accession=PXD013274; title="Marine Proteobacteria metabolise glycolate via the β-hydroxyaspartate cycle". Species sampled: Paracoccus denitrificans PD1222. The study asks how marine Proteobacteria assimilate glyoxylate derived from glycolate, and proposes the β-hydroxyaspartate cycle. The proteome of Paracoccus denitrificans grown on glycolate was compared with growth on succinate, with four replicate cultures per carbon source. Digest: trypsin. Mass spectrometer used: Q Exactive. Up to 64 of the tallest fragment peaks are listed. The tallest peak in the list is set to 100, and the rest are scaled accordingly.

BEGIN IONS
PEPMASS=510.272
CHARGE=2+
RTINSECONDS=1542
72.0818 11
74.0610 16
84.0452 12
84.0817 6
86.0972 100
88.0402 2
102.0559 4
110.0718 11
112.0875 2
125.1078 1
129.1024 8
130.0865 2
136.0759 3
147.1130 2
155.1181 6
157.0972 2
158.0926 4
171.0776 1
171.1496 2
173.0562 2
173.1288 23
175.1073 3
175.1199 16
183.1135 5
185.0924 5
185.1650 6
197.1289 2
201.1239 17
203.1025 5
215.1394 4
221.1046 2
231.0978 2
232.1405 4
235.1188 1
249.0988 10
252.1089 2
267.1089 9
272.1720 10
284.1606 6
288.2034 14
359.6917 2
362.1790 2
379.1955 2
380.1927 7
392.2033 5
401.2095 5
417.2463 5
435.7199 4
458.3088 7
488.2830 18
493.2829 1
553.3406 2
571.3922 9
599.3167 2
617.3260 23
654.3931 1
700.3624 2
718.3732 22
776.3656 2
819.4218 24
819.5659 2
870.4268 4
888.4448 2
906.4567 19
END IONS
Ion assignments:
y1 +R: 175.1199
y2 +L: 288.2034
y3 +E: 417.2463
y4 +A: 488.2830
y5 +E: 617.3260
y6 +T: 718.3732
y6^2: 359.6917
y7 +T: 819.4218
y8 +S: 906.4567
b2 +LS: 201.1239
y1-NH3: 158.0926
y5-H2O: 599.3167
y6-H2O: 700.3624
y7-H2O^2: 401.2095
y8-H2O: 888.4448
b2-H2O: 183.1135
b3-H2O: 284.1606
a2: 173.1288
TT-CO internal: 175.1073
TT-H2O internal: 185.0924
TT internal: 203.1025
TE internal: 231.0978
immonium T: 74.0610
immonium E-H2O: 84.0452
immonium L/I: 86.0972
immonium E: 102.0559
immonium R-NH3: 112.0875
Top candidate: LSTTEAELR, 0.99
Monoisotopic mass: 1018.5295 Da
Source protein: Uncharacterized protein (Pden_0627, A1AZP5)
Order taken from the database: none